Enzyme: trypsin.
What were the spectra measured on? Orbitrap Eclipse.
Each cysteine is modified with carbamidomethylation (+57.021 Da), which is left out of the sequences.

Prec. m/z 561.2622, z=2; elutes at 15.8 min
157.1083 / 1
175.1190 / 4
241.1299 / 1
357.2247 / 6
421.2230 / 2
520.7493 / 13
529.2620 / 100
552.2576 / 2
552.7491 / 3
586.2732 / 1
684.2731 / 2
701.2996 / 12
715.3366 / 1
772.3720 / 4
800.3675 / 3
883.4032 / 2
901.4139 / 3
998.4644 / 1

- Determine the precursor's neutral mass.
  1120.510 Da. Working: subtract the proton mass 1.00728 from the m/z, then multiply by 2.

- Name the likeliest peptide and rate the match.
  RWNEDVM[Oxidation]R
Match confidence: very high

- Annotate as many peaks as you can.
  157.1083: y1-H2O | 175.1190: y1 | 357.2247: y3-CH4SO | 421.2230: y3 | 529.2620: prec-CH4SO^2 | 552.2576: prec-H2O^2 | 552.7491: prec-NH3^2 | 586.2732: b4 | 684.2731: b5-NH3 | 701.2996: b5 | 715.3366: y6-CH4SO | 772.3720: a6 | 800.3675: b6 | 883.4032: b7-CH4SO | 901.4139: y7-CH4SO

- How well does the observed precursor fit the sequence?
  We calculate m/z 561.2615, so the error is +1.3 ppm.

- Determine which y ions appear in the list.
  y1 and y3.